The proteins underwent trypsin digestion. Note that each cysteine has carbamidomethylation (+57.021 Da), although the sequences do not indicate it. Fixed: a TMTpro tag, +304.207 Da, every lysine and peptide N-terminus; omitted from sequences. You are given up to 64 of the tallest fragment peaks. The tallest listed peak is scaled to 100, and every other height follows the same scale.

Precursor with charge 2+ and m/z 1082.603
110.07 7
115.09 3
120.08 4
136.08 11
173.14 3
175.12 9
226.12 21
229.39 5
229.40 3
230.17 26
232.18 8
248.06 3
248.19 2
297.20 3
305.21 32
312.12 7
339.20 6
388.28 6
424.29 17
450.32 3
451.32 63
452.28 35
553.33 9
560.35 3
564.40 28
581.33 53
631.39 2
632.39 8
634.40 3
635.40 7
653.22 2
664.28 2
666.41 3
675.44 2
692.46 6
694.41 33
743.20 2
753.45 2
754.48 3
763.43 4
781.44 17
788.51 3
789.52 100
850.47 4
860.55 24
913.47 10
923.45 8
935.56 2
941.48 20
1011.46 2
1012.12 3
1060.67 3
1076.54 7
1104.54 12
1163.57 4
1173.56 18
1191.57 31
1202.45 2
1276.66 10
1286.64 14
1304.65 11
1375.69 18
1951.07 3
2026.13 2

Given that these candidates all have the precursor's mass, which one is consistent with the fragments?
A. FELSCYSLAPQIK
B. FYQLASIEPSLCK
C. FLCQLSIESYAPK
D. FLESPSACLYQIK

Option A. b and y ions that find a matching peak: 15 for A, 2 for B, 2 for C and 6 for D.

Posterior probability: 0.99
Labelled peaks: y1 at 451.32, y2 at 564.40, y3 at 692.46, y4 at 789.52, y5 at 860.55, y7 at 1060.67, b1 at 452.28, b2 at 581.33, b3 at 694.41, b4 at 781.44, b5 at 941.48, b6 at 1104.54, b7 at 1191.57, b8 at 1304.65, b9 at 1375.69, y3-NH3 at 675.44, b4-H2O at 763.43, b7-H2O at 1173.56, b8-H2O at 1286.64, a1 at 424.29, a2 at 553.33, a3 at 666.41, a4 at 753.45, a5 at 913.47, a6 at 1076.54, a7 at 1163.57, a8 at 1276.66, int PQ at 226.12, int PQI at 339.20, imm(F) at 120.08, imm(Y) at 136.08, tag ion at 305.21